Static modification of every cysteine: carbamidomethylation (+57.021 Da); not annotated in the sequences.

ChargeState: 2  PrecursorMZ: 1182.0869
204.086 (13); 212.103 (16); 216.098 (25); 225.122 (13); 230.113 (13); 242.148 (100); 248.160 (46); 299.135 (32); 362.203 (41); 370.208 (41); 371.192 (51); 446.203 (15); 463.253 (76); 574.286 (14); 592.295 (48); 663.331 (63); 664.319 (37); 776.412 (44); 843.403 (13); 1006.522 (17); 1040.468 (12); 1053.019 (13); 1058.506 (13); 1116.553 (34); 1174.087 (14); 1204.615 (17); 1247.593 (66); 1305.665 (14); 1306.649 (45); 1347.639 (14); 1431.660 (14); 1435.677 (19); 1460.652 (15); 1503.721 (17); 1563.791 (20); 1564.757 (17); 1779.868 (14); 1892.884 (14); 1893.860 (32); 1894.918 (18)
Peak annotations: y2 (248.160); y3 (362.203); y4 (463.253); y5 (592.295); y6 (663.331); y7 (776.412); y9 (1006.522); y12 (1306.649); y13 (1435.677); y14 (1563.791); y16 (1779.868); y17 (1894.918); b2 (242.148); b3 (370.208); b19^2 (1058.506); y5-18 (574.286); y10-18 (1116.553); b2-17 (225.122); int QT-18 (212.103); int TN (216.098); int QT (230.113)
Proposed peptide: IQQVDTDKETAQTQ[+0.9840]LAETNTK (0.45); none of these (0.55)

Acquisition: The sample originates from Schistosoma mansoni. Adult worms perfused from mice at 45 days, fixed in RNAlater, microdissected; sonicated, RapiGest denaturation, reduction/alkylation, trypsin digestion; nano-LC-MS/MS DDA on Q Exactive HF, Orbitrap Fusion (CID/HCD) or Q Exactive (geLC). Recorded for this sample: material: male posterior third (back end); time: adult, 45 days after mouse infection; sex: male. For digestion, trypsin was used.